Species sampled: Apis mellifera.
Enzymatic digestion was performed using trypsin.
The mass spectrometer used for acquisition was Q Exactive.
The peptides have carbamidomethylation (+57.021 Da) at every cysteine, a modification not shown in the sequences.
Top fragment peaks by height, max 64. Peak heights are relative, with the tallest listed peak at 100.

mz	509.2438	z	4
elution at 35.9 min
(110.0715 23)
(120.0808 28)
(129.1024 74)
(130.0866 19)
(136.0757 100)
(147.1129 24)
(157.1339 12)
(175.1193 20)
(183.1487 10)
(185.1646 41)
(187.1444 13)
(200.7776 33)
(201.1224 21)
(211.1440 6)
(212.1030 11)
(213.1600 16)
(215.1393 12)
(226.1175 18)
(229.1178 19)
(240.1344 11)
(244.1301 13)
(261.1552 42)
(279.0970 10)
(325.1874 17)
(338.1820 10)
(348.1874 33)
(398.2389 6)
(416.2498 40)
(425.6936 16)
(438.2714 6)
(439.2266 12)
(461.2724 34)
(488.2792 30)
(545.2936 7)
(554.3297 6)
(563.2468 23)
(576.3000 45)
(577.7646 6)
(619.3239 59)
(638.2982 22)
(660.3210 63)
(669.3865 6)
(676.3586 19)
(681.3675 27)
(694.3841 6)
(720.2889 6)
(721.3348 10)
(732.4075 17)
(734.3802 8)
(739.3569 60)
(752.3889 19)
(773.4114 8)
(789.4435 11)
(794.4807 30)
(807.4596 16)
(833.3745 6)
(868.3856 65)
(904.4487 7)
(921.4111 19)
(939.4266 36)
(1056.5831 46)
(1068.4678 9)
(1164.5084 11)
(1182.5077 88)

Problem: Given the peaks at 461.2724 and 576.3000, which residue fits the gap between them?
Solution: The spacing of 115.0276 matches aspartate (D), whose residue mass is 115.0269.

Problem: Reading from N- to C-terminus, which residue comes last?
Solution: It is lysine (K).

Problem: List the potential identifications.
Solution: GTRGEHTEAEGGIYDISNK, confident, 99%

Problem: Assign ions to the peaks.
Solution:
Imm-H 110.07
y1-H2O+ 129.10
y1-NH3+ 130.09
Imm-Y 136.08
y1+ 147.11
int. IS 201.12
int. DI 229.12
y2-NH3+ 244.13
y2+ 261.16
int. YD 279.10
y3+ 348.19
b8-H2O++ 425.69
y4+ 461.27
b11++ 563.25
y5+ 576.30
b6+ 638.30
b7-H2O+ 721.33
b7+ 739.36
b8+ 868.39
b9-H2O+ 921.41
b9+ 939.43
b10+ 1068.47
b12-H2O+ 1164.51
b12+ 1182.51
Further peaks fit a co-eluting peptide: VLEKPNIIMGGINK (3+, m/z 509.30): b2+ 213.16, y5+ 488.28, y6+ 619.32, y7+ 732.41, b7+ 794.48, y10+ 1056.58